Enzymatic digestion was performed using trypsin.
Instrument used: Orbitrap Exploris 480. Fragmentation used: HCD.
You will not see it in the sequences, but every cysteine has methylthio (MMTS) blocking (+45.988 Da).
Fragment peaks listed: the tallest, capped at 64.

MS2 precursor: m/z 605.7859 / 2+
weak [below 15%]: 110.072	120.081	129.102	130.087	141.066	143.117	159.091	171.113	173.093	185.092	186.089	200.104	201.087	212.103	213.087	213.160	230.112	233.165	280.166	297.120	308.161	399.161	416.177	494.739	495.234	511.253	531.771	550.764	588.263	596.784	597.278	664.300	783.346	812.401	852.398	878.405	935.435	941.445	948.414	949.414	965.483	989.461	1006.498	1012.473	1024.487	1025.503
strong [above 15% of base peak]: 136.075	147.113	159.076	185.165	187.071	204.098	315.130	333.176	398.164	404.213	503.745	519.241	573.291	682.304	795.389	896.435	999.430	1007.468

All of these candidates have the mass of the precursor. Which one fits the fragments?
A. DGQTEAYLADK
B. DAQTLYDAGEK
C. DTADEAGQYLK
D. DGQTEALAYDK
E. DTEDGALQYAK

Answer: B (DAQTLYDAGEK).

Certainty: very high, 99%
Matched peaks:
147.11 → y1
333.18 → y3
404.21 → y4
519.24 → y5
682.30 → y6
795.39 → y7
896.44 → y8
1024.49 → y9
187.07 → b2
315.13 → b3
416.18 → b4
129.10 → y1-H2O
130.09 → y1-NH3
1007.47 → y9-NH3
503.75 → y9-H2O++
297.12 → b3-H2O
398.16 → b4-H2O
511.25 → b5-H2O
159.08 → a2
200.10 → int. AQ
212.10 → int. QT-H2O
230.11 → int. QT
136.08 → immonium Y